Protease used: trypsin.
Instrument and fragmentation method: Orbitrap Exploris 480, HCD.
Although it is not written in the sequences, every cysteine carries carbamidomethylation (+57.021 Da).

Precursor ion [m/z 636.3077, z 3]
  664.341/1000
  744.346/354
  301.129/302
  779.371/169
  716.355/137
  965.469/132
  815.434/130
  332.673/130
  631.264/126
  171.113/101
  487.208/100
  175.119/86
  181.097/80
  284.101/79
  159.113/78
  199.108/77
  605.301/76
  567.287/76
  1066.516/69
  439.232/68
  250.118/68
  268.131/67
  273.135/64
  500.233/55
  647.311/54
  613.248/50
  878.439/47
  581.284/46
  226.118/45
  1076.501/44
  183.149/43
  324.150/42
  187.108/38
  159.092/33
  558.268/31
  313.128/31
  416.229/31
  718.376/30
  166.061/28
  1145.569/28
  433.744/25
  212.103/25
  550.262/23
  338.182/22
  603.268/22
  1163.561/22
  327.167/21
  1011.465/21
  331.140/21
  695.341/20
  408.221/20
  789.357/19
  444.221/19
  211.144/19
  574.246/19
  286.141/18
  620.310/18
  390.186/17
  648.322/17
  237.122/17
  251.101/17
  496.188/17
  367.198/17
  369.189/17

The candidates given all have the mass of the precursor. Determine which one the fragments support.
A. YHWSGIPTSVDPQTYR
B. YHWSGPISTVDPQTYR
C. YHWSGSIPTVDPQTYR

The answer is YHWSGIPTSVDPQTYR, option A. A count of matched b and y ions gives 17 for A, 14 for B and 13 for C.

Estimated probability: 99%
Identified fragments: imm. W (159.09), int. SV-28 (159.11), int. GI (171.11), y1 (175.12), int. PT-18 (181.10), int. IP-28 (183.15), int. SV (187.11), int. PT (199.11), int. IP (211.14), int. PQ (226.12), int. PTS-18 (268.13), a2 (273.14), int. PTS (286.14), b2 (301.13), int. WSG-18 (313.13), int. PQT (327.17), int. WSG (331.14), y5^2 (332.67), y2 (338.18), y6^2 (390.19), y3 (439.23), int. WSGI (444.22), b3 (487.21), int. PTSVD (500.23), y4-17 (550.26), y4 (567.29), b4 (574.25), a5 (603.27), b5-18 (613.25), b5 (631.26), y5-17 (647.31), y5 (664.34), a6 (716.36), b6 (744.35), y6 (779.37), y7 (878.44), y8 (965.47), b9-18 (1011.47), y9 (1066.52), y10 (1163.56)